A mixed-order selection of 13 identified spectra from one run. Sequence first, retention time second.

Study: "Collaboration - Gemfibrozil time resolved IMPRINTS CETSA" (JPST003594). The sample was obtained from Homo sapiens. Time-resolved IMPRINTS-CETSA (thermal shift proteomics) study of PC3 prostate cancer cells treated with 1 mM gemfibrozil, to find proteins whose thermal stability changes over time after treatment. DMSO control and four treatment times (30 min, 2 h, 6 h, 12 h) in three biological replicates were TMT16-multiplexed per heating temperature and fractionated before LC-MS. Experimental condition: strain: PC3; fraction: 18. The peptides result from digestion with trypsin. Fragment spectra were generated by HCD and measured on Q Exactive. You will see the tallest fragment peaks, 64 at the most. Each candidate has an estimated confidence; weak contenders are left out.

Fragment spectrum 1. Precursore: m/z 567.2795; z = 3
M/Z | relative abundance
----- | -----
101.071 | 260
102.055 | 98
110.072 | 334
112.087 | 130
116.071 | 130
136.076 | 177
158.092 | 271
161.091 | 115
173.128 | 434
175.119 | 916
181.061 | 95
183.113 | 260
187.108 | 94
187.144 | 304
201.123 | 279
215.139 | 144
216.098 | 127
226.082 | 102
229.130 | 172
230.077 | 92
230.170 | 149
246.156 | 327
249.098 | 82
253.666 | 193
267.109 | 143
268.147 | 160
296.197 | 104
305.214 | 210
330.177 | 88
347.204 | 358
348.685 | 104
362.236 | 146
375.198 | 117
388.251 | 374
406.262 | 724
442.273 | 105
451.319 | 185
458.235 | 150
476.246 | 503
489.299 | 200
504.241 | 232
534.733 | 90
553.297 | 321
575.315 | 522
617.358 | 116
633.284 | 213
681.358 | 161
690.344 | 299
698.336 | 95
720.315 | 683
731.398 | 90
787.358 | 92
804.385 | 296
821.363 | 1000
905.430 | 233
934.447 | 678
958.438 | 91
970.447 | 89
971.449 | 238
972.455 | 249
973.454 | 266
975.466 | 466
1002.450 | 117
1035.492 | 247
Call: [TMTpro]-TM[Oxidation]QNTNDVETAR [high]
Peaks accounted for: y1 at 175.119, b1 at 406.262, y5 at 575.315, y4 at 476.246, y3 at 347.204, y2 at 246.156, b2 at 553.297, y6 at 690.344, y7 at 804.385, y1-NH3 at 158.092, imm. Q at 101.071, y8 at 905.430, tag ion at 305.214, b2-CH4SO at 489.299, y2-NH3 at 229.130, b3 at 681.358, y4-H2O at 458.235, imm. R-NH3 at 112.087, y9-NH3 at 1002.450, b3-CH4SO at 617.358, imm. E at 102.055, y7-NH3 at 787.358, b4-CH4SO at 731.398, y3-NH3 at 330.177
RT (min): 25.1

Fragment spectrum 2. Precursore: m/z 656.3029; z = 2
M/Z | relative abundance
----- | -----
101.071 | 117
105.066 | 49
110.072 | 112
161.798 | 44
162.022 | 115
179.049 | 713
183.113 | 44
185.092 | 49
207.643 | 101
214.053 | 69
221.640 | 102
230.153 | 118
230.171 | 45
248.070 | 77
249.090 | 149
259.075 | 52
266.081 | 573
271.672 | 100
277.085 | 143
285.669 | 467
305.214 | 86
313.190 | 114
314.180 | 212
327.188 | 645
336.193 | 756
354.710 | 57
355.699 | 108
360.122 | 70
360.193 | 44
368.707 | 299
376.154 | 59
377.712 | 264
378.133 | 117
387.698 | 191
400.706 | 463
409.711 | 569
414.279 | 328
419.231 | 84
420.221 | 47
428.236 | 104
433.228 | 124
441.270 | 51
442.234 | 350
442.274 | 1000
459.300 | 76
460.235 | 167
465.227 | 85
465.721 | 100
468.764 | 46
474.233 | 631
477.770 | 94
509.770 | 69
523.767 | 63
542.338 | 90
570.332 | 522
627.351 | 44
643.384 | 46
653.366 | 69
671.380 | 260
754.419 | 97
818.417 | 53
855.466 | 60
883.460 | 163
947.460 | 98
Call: [TMTpro]-HQTM[Oxidation]EVSC[Carbamidomethyl] [high]
Peaks accounted for: b1 at 442.274, y1 at 179.049, b5++ at 474.233, y2 at 266.081, b4++ at 409.711, b2 at 570.332, b4-H2O++ at 400.706, a1 at 414.279, b3 at 671.380, b5-CH4SO at 883.460, TM[Oxidation] internal at 249.090, M[Oxidation]E internal at 277.085, TM[Oxidation]E internal at 378.133, imm. Q at 101.071, imm. H at 110.072, b5-NH3++ at 465.721, b5 at 947.460, b4-CH4SO at 754.419, a2 at 542.338, tag ion at 305.214, b5-H2O++ at 465.227, y2-H2O at 248.070, TM[Oxidation]E-H2O internal at 360.122, b3-H2O at 653.366, b6++ at 523.767, M[Oxidation]EV internal at 376.154, b4 at 818.417, M[Oxidation]E-H2O internal at 259.075, a3 at 643.384
RT (min): 21.0

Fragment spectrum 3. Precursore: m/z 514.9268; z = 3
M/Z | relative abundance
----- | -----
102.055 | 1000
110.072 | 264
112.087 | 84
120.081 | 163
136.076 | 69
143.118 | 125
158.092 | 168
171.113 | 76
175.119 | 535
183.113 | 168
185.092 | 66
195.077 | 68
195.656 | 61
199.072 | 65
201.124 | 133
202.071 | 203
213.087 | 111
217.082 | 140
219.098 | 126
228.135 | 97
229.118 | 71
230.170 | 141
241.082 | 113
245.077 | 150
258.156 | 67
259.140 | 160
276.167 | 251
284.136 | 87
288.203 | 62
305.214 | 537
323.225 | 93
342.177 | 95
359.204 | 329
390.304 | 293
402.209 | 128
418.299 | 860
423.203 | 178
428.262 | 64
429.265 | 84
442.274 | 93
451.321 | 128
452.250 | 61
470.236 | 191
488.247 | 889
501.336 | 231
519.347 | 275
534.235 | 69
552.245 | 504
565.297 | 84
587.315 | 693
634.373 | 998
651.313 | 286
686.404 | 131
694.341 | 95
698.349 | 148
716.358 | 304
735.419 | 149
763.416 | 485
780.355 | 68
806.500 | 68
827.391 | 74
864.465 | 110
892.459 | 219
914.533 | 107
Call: [TMTpro]-LTDEEVEM[Oxidation]TR [high]
Peaks accounted for: imm. E at 102.055, b3 at 634.373, y4-CH4SO at 488.247, b1 at 418.299, y5-CH4SO at 587.315, tag ion at 305.214, y1 at 175.119, y4 at 552.245, b4 at 763.416, y3-CH4SO at 359.204, y6-CH4SO at 716.358, a1 at 390.304, y5 at 651.313, b2 at 519.347, y2 at 276.167, b2-H2O at 501.336, b5 at 892.459, y3 at 423.203, y1-NH3 at 158.092, y2-NH3 at 259.140, DE internal at 245.077, a4 at 735.419, TD internal at 217.082, EV-CO internal at 201.124, a5 at 864.465, imm. R-NH3 at 112.087, EV internal at 229.118, y4-H2O at 534.235, y6 at 780.355, y2-H2O at 258.156, TD-H2O internal at 199.072
RT (min): 38.2

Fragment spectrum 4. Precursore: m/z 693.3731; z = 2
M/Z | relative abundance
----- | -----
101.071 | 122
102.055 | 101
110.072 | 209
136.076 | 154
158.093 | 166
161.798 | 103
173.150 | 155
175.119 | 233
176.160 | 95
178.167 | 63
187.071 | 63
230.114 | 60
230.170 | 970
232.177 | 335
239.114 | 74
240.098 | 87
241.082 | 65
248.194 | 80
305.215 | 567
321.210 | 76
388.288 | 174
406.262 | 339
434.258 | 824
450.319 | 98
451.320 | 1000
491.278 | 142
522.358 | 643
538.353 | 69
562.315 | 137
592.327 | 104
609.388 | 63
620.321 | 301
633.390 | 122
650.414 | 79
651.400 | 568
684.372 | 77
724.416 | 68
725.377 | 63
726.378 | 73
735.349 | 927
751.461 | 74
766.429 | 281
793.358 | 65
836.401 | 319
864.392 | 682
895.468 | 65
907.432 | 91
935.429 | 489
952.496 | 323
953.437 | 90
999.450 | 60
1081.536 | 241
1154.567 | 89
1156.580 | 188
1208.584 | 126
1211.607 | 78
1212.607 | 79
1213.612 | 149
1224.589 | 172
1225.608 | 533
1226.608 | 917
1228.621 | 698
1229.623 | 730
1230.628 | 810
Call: [TMTpro]-EGEDEAK[TMTpro] [high]
Peaks accounted for: y1 at 451.320, b4 at 735.349, b1 at 434.258, b5 at 864.392, y2 at 522.358, y3 at 651.400, tag ion at 305.215, b6 at 935.429, a1 at 406.262, y6 at 952.496, a5 at 836.401, b3 at 620.321, y4 at 766.429, b2 at 491.278, y3-H2O at 633.390, a3 at 592.327, imm. E at 102.055, a6 at 907.432, precursor-H2O++ at 684.372, y5 at 895.468, GE internal at 187.071
RT (min): 28.4

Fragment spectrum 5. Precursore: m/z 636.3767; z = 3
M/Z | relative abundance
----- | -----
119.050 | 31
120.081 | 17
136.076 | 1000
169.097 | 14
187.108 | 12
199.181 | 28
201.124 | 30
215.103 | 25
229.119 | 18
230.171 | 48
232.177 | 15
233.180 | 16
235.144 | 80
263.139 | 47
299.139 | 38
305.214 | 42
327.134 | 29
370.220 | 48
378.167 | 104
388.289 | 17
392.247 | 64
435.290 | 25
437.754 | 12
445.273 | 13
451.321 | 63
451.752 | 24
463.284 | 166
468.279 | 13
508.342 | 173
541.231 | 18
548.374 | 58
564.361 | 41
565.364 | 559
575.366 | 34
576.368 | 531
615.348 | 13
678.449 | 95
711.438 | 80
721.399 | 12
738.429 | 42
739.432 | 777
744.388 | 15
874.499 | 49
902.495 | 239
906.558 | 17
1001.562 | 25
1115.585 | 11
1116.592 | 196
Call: [TMTpro]-SALYYVDLIGGK[TMTpro] [high]
Peaks accounted for: imm. Y at 136.076, b4 at 739.432, y3 at 565.364, b3 at 576.368, b5 at 902.495, b7 at 1116.592, y2 at 508.342, b2 at 463.284, YVD internal at 378.167, y4 at 678.449, YV-CO internal at 235.144, a4 at 711.438, b1 at 392.247, y1 at 451.321, a3 at 548.374, a5 at 874.499, YV internal at 263.139, tag ion at 305.214, YY-CO internal at 299.139, DL-CO internal at 201.124, YY internal at 327.134, VD internal at 215.103, b6 at 1001.562, a2 at 435.290, DL internal at 229.119, YYVD internal at 541.231, y6 at 906.558, b2-H2O at 445.273, VD-CO internal at 187.108
RT (min): 67.8

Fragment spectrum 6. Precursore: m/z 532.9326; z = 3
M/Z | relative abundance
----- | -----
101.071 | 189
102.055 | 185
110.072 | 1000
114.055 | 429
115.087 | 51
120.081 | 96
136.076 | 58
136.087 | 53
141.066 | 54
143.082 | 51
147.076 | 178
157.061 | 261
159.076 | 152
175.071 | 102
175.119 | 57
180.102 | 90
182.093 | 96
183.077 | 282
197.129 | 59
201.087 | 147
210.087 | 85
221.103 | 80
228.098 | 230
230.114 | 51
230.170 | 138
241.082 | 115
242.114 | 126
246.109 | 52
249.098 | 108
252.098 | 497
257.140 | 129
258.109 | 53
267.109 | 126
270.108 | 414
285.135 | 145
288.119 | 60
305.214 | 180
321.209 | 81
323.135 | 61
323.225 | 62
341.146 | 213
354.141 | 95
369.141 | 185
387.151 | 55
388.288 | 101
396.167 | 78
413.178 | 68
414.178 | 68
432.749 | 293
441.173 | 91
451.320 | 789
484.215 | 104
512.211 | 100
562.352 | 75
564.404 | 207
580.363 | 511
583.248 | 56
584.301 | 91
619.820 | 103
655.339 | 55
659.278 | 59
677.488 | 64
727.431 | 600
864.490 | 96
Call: [Acetyl]-ASSAASSEHFEK[TMTpro] [high]
Peaks accounted for: imm. H at 110.072, y1 at 451.320, y3 at 727.431, y2 at 580.363, b1 at 114.055, b3-H2O at 270.108, y4++ at 432.749, b2-H2O at 183.077, SS-H2O internal at 157.061, SSA-H2O internal at 228.098, b4-H2O at 341.146, imm. E at 102.055, tag ion at 305.214, SS-CO internal at 147.076, SA internal at 159.076, b2 at 201.087, HF internal at 285.135, HF-CO internal at 257.140, EH internal at 267.109, EH-H2O internal at 249.098, y8++ at 619.820, SS internal at 175.071, y4 at 864.490, imm. F at 120.081, SEH internal at 354.141, y7++ at 584.301, SSEH internal at 441.173, EHF-H2O internal at 396.167, y2-H2O at 562.352, EHF internal at 414.178, b3 at 288.119, y9++ at 655.339, SA-H2O internal at 141.066, SSA internal at 246.109, AA internal at 143.082, AA-CO internal at 115.087, SAA internal at 230.114
RT (min): 35.3

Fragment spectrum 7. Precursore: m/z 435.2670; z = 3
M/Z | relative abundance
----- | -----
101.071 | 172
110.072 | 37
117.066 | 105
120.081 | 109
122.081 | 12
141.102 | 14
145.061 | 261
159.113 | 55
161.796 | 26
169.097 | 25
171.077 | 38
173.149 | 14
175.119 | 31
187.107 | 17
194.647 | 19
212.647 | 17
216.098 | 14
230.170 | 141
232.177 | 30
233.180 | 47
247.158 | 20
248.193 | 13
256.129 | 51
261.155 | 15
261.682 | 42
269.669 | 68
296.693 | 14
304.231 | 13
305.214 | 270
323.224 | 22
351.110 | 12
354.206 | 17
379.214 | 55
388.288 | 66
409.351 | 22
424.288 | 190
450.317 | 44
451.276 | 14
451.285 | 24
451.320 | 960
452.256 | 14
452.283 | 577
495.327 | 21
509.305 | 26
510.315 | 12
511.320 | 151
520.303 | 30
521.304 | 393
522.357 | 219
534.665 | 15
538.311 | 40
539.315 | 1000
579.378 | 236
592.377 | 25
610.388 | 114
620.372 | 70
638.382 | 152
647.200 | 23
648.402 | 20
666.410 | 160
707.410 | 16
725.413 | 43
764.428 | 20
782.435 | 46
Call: [TMTpro]-FSVSGAK[TMTpro] [high]
Peaks accounted for: b2 at 539.315, y1 at 451.320, b1 at 452.283, b2-H2O at 521.304, tag ion at 305.214, SG internal at 145.061, y3 at 579.378, y2 at 522.357, a1 at 424.288, y4 at 666.410, b3 at 638.382, a2 at 511.320, a3 at 610.388, imm. F at 120.081, SG-CO internal at 117.066, b3-H2O at 620.372, SV-CO internal at 159.113, b5 at 782.435, b4 at 725.413, y2++ at 261.682, SV-H2O internal at 169.097, y4-H2O at 648.402, b5-H2O at 764.428, SV internal at 187.107, b4-H2O at 707.410, SGA internal at 216.098
RT (min): 43.2

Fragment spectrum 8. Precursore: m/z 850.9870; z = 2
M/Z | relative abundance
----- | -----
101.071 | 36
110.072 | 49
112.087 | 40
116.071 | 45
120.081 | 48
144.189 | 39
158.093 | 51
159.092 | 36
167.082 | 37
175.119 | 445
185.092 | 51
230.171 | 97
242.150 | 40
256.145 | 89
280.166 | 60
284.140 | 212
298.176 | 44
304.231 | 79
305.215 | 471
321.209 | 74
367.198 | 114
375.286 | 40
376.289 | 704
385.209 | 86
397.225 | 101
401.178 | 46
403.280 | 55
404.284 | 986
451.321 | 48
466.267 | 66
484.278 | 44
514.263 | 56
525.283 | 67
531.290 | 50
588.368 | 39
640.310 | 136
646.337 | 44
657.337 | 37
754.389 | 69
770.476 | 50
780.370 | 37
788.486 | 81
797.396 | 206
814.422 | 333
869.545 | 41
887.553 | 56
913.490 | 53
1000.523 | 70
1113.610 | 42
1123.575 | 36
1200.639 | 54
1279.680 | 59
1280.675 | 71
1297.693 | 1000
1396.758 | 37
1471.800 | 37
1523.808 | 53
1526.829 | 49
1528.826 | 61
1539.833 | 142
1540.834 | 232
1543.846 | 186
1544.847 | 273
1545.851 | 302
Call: [TMTpro]-VPSLSVPWLQDR [high]
Peaks accounted for: y11 at 1297.693, b1 at 404.284, a1 at 376.289, tag ion at 305.215, y1 at 175.119, y6 at 814.422, PW internal at 284.140, y6-NH3 at 797.396, PWLQD internal at 640.310, PWL internal at 397.225, PW-CO internal at 256.145, PSLS internal at 385.209, b5 at 788.486, y11-NH3 at 1280.675, y8 at 1000.523, PWLQ internal at 525.283, PSL-H2O internal at 280.166, y11-H2O at 1279.680, y4-NH3 at 514.263, b6 at 887.553, y10 at 1200.639, y7 at 913.490, PS internal at 185.092, y1-NH3 at 158.093, y4 at 531.290, b5-H2O at 770.476, y3-NH3 at 401.178, PSL internal at 298.176, PSLSV internal at 484.278, y9 at 1113.610, b6-H2O at 869.545, LQ internal at 242.150, imm. R-NH3 at 112.087, b3 at 588.368, PS-H2O internal at 167.082, imm. Q at 101.071, imm. W at 159.092
RT (min): 67.8

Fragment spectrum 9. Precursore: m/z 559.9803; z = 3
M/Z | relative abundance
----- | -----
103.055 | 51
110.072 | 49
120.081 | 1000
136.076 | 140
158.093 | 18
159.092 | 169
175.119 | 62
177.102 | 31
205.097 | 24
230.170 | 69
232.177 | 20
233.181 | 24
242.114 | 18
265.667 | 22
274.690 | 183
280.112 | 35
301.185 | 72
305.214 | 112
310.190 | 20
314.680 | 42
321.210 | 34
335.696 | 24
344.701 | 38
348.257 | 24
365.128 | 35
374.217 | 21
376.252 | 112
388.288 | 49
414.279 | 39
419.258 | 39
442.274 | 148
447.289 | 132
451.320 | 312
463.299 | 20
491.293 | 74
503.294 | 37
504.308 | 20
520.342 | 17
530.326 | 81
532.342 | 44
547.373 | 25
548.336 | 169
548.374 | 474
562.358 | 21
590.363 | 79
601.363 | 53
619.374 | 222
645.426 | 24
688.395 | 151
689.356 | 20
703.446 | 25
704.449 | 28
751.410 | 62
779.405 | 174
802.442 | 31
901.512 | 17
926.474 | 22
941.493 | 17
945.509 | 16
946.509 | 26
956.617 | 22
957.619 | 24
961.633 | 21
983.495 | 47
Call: [TMTpro]-AATAC[Carbamidomethyl]FGFPK[TMTpro] [high]
Peaks accounted for: imm. F at 120.081, y2 at 548.374, y1 at 451.320, b4 at 619.374, y2++ at 274.690, b5 at 779.405, b3 at 548.336, b2 at 447.289, b1 at 376.252, tag ion at 305.214, b3-H2O at 530.326, a5 at 751.410, b4-H2O at 601.363, b7 at 983.495, C[Carbamidomethyl]FG internal at 365.128, FG-CO internal at 177.102, FG internal at 205.097, a1 at 348.257, b6 at 926.474, a3 at 520.342
RT (min): 53.8

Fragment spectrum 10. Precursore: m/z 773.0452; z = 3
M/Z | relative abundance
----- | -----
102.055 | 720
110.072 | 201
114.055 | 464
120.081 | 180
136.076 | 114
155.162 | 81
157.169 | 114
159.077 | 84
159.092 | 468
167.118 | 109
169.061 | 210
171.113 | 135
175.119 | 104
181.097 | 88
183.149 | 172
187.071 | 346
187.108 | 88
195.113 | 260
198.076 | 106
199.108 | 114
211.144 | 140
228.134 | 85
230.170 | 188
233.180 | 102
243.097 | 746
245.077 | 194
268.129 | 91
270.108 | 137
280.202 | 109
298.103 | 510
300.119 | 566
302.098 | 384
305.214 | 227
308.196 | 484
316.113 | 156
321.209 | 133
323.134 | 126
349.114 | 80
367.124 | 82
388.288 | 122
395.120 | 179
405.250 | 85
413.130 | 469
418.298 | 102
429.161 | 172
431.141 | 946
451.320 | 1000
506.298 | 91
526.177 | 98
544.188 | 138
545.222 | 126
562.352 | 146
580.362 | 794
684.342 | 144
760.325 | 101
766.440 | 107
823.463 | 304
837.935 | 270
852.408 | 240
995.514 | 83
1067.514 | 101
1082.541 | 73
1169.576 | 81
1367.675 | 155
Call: [Acetyl]-AEGEDVPPLPTSSGDGWEK[TMTpro] [high]
Peaks accounted for: y1 at 451.320, EGED internal at 431.141, y2 at 580.362, b2 at 243.097, imm. E at 102.055, b3 at 300.119, EGE-H2O internal at 298.103, PPL internal at 308.196, imm. W at 159.092, b1 at 114.055, GED internal at 302.098, y4 at 823.463, y13++ at 837.935, tag ion at 305.214, b4 at 429.161, EGE internal at 316.113, y10 at 1367.675, y2-H2O at 562.352, y10++ at 684.342, b5 at 544.188, PTSSGD internal at 545.222, y3 at 766.440, b5-H2O at 526.177, PPLPT internal at 506.298, PPLP internal at 405.250, y6 at 995.514, y8 at 1169.576, y7 at 1082.541
RT (min): 65.1

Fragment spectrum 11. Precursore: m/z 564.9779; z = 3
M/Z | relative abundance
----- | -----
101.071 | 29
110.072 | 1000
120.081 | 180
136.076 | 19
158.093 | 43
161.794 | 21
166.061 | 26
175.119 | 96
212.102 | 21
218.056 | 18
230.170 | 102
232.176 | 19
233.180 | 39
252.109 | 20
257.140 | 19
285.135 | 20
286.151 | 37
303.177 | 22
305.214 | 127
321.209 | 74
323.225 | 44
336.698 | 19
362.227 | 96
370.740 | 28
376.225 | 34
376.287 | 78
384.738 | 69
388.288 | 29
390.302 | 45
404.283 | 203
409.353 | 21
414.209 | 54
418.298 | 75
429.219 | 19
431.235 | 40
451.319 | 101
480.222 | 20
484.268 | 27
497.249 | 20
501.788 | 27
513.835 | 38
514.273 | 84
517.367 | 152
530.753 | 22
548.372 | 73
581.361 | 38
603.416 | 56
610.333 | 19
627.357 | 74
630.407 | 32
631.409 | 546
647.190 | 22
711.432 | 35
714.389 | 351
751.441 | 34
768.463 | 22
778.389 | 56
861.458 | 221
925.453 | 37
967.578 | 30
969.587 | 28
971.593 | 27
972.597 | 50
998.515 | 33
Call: [TMTpro]-VLNHFSIM[Oxidation]QQR [high]
Peaks accounted for: imm. H at 110.072, b3 at 631.409, y6-CH4SO at 714.389, y7-CH4SO at 861.458, b1 at 404.283, imm. F at 120.081, b2 at 517.367, tag ion at 305.214, y1 at 175.119, y4-CH4SO at 514.273, a1 at 376.287, y5-CH4SO at 627.357, b4++ at 384.738, y6 at 778.389, a3 at 603.416, y3-NH3 at 414.209, y1-NH3 at 158.093, y3 at 431.235, y2-NH3 at 286.151, y7 at 925.453, b4-NH3 at 751.441, b4-NH3++ at 376.225, y8-CH4SO at 998.515, imm. Q at 101.071, b6++ at 501.788, y2 at 303.177, b4 at 768.463, NH internal at 252.109, HF internal at 285.135, HF-CO internal at 257.140
RT (min): 41.8

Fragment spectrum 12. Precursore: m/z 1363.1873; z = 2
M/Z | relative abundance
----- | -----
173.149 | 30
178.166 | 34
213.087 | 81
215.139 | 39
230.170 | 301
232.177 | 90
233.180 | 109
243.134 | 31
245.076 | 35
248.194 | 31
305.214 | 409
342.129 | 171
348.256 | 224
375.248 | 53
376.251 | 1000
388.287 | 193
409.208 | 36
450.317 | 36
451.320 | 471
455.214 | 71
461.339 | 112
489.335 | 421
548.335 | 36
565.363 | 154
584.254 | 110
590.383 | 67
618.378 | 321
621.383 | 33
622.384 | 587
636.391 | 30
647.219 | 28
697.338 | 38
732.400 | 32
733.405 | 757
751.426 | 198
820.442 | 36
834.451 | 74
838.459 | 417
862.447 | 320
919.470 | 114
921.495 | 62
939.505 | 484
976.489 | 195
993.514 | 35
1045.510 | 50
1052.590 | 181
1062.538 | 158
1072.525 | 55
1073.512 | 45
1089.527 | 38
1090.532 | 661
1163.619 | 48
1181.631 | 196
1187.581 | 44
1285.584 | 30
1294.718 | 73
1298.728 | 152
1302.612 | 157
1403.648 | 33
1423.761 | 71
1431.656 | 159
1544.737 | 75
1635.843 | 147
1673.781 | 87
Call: [TMTpro]-AIEDEGGNPDEIEITSEGNK[TMTpro] [high]
Peaks accounted for: b1 at 376.251, b4 at 733.405, b8 at 1090.532, y3 at 622.384, y6 at 939.505, y1 at 451.320, b2 at 489.335, y5 at 838.459, tag ion at 305.214, b3 at 618.378, b5 at 862.447, a1 at 348.256, y4 at 751.426, y8 at 1181.631, b7 at 976.489, y7 at 1052.590, PDE internal at 342.129, b11 at 1431.656, a8 at 1062.538, b10 at 1302.612, y2 at 565.363, y12 at 1635.843, b6 at 919.470, a2 at 461.339, PDEIE internal at 584.254, b13 at 1673.781, PD internal at 213.087, b12 at 1544.737, a5 at 834.451, y9 at 1294.718, y10 at 1423.761, PDEI internal at 455.214, a3 at 590.383, y6-H2O at 921.495, b8-H2O at 1072.525, y8-H2O at 1163.619, b8-NH3 at 1073.512, b9 at 1187.581, IT internal at 215.139, PDEIEI internal at 697.338, y2-NH3 at 548.335, y5-H2O at 820.442, ED internal at 245.076, IE internal at 243.134, b10-NH3 at 1285.584
RT (min): 51.5

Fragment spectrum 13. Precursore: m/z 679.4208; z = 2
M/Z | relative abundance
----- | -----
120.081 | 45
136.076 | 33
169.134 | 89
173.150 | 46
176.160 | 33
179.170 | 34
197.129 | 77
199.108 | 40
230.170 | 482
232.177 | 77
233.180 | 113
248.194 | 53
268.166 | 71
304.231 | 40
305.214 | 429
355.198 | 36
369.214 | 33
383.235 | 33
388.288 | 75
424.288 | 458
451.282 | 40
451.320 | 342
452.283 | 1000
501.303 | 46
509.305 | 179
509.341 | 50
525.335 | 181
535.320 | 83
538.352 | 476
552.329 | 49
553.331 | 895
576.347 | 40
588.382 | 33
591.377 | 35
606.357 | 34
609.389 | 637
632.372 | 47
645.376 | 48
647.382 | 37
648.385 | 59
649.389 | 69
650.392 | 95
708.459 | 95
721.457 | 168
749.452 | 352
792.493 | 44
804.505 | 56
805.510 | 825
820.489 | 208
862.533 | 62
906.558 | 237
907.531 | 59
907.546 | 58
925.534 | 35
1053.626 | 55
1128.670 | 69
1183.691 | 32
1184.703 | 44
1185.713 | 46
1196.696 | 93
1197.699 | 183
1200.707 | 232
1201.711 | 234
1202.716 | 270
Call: [TMTpro]-FTPVASK[TMTpro] [high]
Peaks accounted for: b1 at 452.283, b2 at 553.331, y5 at 805.510, y3 at 609.389, y2 at 538.352, a1 at 424.288, tag ion at 305.214, b4 at 749.452, y1 at 451.320, y6 at 906.558, b5 at 820.489, a2 at 525.335, a4 at 721.457, y4 at 708.459, PV-CO internal at 169.134, b2-H2O at 535.320, PV internal at 197.129, PVA internal at 268.166, b3-H2O at 632.372, imm. F at 120.081, a5 at 792.493, TP internal at 199.108, PVAS internal at 355.198, y3-H2O at 591.377, TPVA internal at 369.214
RT (min): 45.0